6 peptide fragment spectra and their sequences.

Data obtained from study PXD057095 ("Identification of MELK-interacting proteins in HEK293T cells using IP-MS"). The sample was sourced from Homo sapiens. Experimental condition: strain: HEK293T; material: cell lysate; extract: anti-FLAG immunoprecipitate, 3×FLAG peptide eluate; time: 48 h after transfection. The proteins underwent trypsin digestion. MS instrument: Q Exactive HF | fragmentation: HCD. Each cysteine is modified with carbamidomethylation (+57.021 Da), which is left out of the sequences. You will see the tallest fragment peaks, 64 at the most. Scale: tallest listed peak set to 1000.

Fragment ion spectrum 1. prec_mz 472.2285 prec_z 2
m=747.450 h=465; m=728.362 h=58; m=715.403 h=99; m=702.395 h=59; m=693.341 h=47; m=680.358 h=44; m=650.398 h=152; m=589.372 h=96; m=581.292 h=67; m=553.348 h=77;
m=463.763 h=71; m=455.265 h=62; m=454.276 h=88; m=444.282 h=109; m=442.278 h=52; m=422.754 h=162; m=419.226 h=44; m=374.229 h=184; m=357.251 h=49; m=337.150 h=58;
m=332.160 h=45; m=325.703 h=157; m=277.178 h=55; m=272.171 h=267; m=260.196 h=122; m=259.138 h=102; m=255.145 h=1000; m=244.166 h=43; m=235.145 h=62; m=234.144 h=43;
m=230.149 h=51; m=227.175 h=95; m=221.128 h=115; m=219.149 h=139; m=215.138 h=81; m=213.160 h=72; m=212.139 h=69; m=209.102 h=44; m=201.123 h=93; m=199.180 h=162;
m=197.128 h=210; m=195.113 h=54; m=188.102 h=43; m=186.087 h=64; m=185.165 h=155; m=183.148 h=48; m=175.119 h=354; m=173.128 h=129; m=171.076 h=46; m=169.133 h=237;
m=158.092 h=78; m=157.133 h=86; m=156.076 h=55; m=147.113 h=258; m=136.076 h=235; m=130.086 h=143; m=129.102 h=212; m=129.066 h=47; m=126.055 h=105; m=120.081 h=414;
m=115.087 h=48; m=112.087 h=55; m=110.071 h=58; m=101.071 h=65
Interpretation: NTFSFAEK (confidence 0.90)
Cleavages seen: 3 of 7
From protein: A-kinase anchor protein 9 (AKAP9, Q99996)
Protein positions: 848-855
Fragment assignments: imm(F) (120.08); y1-H2O (129.10); y1-NH3 (130.09); y1 (147.11); a2 (188.10); y5 (581.29); y6 (728.36)

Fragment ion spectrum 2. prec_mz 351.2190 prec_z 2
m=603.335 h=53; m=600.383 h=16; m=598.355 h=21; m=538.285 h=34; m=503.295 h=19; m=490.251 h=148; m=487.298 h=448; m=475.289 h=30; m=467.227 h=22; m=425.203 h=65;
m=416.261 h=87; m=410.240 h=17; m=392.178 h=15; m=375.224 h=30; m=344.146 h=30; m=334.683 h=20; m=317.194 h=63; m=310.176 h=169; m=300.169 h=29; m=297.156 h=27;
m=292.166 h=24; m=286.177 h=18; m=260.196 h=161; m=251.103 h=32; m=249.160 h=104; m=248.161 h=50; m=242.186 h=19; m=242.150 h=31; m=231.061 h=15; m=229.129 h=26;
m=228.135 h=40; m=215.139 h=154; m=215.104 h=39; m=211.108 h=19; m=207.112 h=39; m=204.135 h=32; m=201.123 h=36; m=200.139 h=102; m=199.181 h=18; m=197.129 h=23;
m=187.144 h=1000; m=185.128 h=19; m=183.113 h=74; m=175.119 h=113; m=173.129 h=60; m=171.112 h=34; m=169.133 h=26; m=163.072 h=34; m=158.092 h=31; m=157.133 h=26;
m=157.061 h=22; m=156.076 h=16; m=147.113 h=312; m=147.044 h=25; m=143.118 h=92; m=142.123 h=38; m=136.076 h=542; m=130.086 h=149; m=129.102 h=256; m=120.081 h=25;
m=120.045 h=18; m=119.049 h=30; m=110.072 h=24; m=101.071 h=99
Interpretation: TLAVAAR (confidence 0.99)
Cleavages seen: 5 of 6
From protein: Myosin-14 (MYH14, Q7Z406)
Protein positions: 1630-1636
Fragment assignments: y1-NH3 (158.09); y1 (175.12); a2 (187.14); b2-H2O (197.13); b2 (215.14); y2-NH3 (229.13); AVA internal (242.15); b3 (286.18); y3-NH3 (300.17); y3 (317.19); y4 (416.26); y5 (487.30); y6 (600.38)

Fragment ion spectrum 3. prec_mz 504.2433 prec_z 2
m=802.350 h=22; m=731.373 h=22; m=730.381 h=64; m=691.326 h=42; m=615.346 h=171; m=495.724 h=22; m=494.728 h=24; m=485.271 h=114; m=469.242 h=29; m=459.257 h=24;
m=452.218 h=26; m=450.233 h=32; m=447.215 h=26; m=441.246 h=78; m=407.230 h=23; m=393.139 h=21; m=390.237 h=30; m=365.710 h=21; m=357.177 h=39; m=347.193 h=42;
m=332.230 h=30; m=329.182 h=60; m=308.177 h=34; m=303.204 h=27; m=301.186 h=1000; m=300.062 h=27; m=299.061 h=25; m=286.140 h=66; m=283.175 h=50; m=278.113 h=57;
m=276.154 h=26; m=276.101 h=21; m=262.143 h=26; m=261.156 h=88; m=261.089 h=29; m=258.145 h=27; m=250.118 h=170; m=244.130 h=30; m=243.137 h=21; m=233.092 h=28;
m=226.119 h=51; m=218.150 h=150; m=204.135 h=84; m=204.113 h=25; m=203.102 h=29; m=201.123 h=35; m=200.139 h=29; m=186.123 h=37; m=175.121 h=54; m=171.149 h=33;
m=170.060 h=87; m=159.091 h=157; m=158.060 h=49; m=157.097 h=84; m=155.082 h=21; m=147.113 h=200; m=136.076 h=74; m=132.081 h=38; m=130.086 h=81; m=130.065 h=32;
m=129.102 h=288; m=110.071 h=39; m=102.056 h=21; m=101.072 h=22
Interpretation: NYDPQKDK (confidence 0.99)
Cleavages seen: 6 of 7
From protein: Large ribosomal subunit protein uL1 (RPL10A, P62906)
Protein positions: 40-47
Fragment assignments: imm(Q) (101.07); y1-H2O (129.10); y1-NH3 (130.09); imm(Y) (136.08); y1 (147.11); y2-H2O (244.13); a2 (250.12); b2-NH3 (261.09); y2 (262.14); b2 (278.11); y5++ (308.18); y6-NH3++ (357.18); y3 (390.24); b3 (393.14); y7++ (447.22); DPQK internal (469.24); precursor-NH3++ (495.72); y5 (615.35); y6 (730.38)

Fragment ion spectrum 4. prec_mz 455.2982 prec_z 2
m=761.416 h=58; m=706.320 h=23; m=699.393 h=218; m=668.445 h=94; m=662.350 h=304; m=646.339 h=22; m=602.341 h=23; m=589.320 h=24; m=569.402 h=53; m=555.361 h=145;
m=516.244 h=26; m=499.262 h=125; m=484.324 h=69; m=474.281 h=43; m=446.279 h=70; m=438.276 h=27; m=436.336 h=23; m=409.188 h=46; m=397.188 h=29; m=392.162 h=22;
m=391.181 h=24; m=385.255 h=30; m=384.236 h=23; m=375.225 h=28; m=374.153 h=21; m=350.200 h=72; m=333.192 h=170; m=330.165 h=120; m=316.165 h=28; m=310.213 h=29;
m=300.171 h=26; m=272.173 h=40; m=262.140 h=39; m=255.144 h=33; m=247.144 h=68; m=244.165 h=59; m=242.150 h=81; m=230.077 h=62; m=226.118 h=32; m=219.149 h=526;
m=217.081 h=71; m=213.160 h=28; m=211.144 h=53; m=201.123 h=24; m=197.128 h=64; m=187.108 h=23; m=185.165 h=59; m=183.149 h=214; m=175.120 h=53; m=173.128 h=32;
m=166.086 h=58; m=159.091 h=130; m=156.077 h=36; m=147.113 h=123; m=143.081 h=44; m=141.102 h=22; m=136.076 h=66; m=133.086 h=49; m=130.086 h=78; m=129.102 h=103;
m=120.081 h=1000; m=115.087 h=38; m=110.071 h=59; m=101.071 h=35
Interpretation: LGAAVLLPR (confidence 0.90)
Cleavages seen: 4 of 8
From protein: Unconventional myosin-XVB (MYO15B, Q96JP2)
Protein positions: 649-657
Fragment assignments: y1 (175.12); b3 (242.15); y2-NH3 (255.14); y2 (272.17); y3 (385.26); y6 (668.45)

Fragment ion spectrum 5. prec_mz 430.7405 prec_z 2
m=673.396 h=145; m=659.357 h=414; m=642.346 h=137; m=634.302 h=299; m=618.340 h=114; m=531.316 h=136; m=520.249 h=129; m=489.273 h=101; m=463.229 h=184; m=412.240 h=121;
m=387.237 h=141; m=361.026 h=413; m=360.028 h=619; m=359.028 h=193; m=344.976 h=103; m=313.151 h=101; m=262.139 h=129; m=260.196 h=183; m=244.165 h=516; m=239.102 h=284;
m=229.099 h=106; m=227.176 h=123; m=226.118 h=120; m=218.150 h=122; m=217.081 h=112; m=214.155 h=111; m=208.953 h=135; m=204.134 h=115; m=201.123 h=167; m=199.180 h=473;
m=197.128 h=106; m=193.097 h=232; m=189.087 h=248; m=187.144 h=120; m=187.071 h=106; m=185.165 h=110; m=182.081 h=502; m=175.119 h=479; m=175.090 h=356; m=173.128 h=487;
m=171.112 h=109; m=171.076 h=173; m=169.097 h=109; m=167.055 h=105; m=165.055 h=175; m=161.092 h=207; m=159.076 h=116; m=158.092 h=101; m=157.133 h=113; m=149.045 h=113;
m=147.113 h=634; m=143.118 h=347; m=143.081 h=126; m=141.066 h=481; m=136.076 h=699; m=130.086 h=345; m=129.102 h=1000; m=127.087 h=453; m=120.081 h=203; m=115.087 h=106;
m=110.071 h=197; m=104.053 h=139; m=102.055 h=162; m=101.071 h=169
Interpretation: LLTAEADK (confidence 0.90)
Cleavages seen: 3 of 7
From protein: Pleiotropic regulator 1 (PLRG1, O43660)
Protein positions: 477-484
Fragment assignments: imm(E) (102.06); y1-H2O (129.10); y1-NH3 (130.09); y1 (147.11); a2 (199.18); b2 (227.18); y2 (262.14); y6 (634.30)

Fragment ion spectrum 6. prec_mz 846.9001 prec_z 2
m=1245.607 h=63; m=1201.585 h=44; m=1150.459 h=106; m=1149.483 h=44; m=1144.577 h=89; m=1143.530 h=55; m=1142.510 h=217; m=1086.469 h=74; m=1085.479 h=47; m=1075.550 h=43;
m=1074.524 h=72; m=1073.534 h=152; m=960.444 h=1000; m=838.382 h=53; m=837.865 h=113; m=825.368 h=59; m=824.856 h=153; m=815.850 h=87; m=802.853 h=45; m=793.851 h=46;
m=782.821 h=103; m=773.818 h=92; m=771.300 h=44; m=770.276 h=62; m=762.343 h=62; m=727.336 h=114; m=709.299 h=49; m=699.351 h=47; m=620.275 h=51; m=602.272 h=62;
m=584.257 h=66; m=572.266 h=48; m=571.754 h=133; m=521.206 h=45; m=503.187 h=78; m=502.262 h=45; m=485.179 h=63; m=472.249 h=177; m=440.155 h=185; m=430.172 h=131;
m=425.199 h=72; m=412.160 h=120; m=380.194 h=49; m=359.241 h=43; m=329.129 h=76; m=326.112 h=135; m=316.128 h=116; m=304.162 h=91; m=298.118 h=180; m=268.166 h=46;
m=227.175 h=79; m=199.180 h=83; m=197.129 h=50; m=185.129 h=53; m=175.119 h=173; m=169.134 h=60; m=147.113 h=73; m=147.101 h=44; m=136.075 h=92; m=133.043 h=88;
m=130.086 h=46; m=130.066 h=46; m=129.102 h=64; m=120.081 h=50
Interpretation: VSCTTAIPTPEEMTR (confidence 0.90)
Cleavages seen: 6 of 14
From protein: TGF-beta-activated kinase 1 and MAP3K7-binding protein 3 (TAB3, Q8N5C8)
Protein positions: 562-576
Fragment assignments: imm(C(cam)) (133.04); y1 (175.12); b3-H2O (329.13); PTPE internal (425.20); b4-H2O (430.17); b6-H2O (602.27); b6 (620.28); y6 (762.34); precursor-NH3++ (838.38); y8 (960.44); y9 (1073.53); y10 (1144.58); y11 (1245.61)